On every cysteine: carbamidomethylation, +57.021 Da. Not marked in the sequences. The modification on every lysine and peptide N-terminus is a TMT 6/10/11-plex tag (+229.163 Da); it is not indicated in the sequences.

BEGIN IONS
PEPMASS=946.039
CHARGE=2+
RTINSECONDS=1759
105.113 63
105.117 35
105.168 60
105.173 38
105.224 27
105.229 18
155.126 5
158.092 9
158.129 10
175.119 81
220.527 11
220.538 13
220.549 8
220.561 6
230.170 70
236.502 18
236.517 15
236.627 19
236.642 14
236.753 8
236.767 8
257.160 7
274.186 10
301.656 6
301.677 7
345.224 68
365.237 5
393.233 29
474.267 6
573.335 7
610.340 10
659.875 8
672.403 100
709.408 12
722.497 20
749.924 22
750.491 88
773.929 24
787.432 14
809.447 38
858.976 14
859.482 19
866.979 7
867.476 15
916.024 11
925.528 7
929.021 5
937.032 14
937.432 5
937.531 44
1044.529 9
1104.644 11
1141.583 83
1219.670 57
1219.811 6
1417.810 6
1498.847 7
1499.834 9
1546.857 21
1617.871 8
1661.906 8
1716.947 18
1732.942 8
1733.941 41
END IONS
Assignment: YKPGAEDVVEAVR
How sure: high
Other contenders: none
Calculated mass: 1890.0617 Da
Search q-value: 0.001
Observed mass: 1890.063 Da
Termini: one end was not made by the enzyme
Stretches of unproven order: G4-E6
Assigned peaks: y1 +R 175.12; y2 +V 274.19; y3 +A 345.22; y4 +E 474.27; y5 +V 573.34; y6 +V 672.40; y7 +D 787.43; y10 +GAE 1044.53; y11 +P 1141.58; y12 +K 1498.85; y12(2+) 749.92; b1 +Y 393.23; b2 +K 750.49; b6 1104.64; b7 +D 1219.67; b7(2+) 610.34; b8(2+) +V 659.88; b9 +V 1417.81; b9(2+) 709.41; b10 +E 1546.86; b10(2+) 773.93; b11(2+) +A 809.45; b12 +V 1716.95; b12(2+) 858.98; y1-17 158.09; y2-17 257.16; a1 365.24; a2 722.50; prec-18(2+) 937.03; prec-17(2+) 937.53; intact tag 230.17; b12(2+) iso1 859.48

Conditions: Biological source: Oceanidesulfovibrio marinus. The sample: run type: fraction series; strain: CS1; material: cells. Digestion enzyme: trypsin. Instrument: Q Exactive Plus; fragmentation: HCD.